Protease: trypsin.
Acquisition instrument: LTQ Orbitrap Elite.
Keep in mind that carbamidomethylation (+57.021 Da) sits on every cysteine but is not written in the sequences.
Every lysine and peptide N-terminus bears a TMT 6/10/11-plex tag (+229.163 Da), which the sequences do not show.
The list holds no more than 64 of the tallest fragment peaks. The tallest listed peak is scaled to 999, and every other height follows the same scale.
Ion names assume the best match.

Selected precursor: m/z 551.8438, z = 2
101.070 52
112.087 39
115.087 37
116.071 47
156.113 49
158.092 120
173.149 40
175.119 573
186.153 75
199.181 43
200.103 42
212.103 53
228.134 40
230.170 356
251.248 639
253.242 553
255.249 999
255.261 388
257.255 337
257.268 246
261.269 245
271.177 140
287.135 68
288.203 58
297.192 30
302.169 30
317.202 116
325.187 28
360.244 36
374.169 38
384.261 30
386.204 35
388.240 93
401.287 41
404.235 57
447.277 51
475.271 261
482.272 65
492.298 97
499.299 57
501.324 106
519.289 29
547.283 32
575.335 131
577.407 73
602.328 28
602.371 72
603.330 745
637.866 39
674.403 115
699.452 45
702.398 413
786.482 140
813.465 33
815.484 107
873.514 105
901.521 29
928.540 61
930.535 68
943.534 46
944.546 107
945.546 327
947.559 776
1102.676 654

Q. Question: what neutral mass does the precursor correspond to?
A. From (m/z − 1.00728) × 2 we get 1101.673 Da.

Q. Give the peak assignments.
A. 175.119 is y1, 288.203 is y2, 401.287 is y3, 699.452 is y6, 786.482 is y7, 317.202 is b1, 404.235 is b2, 475.271 is b3, 603.330 is b4, 702.398 is b5, 815.484 is b6, 158.092 is y1-NH3, 271.177 is y2-NH3, 384.261 is y3-NH3, 447.277 is a3, 575.335 is a4, 674.403 is a5, 1102.676 is precursor, 287.135 is internal SAQ, 386.204 is internal SAQV, 101.070 is Q immonium, 112.087 is R-NH3 immonium, 230.170 is cleaved tag

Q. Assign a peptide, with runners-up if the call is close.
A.
#1 SSAQVLLR | confident, 99%
Probable co-eluting peptide: SALTPGGLR [z=2] - 388.240 is b2, 499.299 is y5, 501.324 is b3, 602.371 is b4, 813.465 is b7